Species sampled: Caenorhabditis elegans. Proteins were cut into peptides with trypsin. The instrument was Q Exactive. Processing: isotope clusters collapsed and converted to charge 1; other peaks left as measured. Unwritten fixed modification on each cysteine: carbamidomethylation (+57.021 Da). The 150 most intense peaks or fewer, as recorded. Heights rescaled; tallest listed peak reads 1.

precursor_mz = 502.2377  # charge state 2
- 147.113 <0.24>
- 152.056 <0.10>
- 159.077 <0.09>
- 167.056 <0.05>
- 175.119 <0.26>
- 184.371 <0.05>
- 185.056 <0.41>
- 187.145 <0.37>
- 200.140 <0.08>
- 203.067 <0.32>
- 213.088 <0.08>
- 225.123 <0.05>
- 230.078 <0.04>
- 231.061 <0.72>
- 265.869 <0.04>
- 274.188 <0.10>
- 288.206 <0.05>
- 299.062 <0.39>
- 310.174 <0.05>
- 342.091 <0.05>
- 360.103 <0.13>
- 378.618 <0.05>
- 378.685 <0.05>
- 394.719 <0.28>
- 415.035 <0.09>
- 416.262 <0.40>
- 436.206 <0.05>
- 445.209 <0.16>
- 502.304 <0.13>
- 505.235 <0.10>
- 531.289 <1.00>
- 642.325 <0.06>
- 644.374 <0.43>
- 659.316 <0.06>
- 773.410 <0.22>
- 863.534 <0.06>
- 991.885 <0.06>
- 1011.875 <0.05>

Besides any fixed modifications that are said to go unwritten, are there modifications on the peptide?
Negative.

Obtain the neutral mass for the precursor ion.
The value is 1002.461 Da, the product of (m/z − 1.00728) and 2.

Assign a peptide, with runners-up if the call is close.
DDEIDQLR (confidence 99%)

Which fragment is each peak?
175.119: y1+, 203.067: a2+, 231.061: b2+, 288.206: y2+, 342.091: b3-H2O+, 360.103: b3+, 416.262: y3+, 436.206: y7-NH3++, 531.289: y4+, 644.374: y5+, 773.410: y6+

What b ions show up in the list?
b2 and b3.

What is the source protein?
Non-muscle myosin heavy chain II (nmy-2, Q22869), residues 8 to 15.

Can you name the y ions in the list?
y1, y2, y3, y4, y5 and y6.